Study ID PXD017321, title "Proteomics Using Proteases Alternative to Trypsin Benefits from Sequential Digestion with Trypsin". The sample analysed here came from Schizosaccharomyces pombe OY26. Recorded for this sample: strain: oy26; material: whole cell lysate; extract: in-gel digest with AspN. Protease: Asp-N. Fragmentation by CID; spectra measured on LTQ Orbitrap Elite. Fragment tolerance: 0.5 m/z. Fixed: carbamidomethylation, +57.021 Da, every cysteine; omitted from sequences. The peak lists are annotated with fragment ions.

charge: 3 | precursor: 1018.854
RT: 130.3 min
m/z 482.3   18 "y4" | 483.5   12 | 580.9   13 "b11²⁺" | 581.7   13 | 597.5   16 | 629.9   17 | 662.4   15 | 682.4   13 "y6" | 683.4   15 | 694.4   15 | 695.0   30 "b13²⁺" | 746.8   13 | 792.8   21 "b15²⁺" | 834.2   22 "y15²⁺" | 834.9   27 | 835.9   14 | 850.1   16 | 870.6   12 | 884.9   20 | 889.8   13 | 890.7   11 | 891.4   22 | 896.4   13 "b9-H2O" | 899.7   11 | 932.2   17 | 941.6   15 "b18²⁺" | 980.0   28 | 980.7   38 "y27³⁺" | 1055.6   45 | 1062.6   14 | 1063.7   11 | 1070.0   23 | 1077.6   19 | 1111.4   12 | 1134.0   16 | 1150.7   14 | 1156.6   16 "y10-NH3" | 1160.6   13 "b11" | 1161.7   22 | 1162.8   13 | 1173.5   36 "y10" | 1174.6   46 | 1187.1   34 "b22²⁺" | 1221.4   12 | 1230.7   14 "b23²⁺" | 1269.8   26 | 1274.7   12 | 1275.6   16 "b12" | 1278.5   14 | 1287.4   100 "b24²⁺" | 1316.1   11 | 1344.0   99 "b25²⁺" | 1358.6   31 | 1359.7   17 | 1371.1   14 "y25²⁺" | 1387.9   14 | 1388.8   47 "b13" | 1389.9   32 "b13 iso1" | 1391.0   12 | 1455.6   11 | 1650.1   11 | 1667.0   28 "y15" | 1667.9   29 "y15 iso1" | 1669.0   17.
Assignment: DAQAIKEASFVN(+0.98)IPVIALCDTDSILNHV
Conf.: doubtful
Lower-ranked matches: DAQ(+0.98)AIKEASFVNIPVIALCDTDSILNHV (doubtful); DAQAIKEASFVNIPVIALCDTDSILN(+0.98)HV (doubtful)
The site of the modification is ambiguous.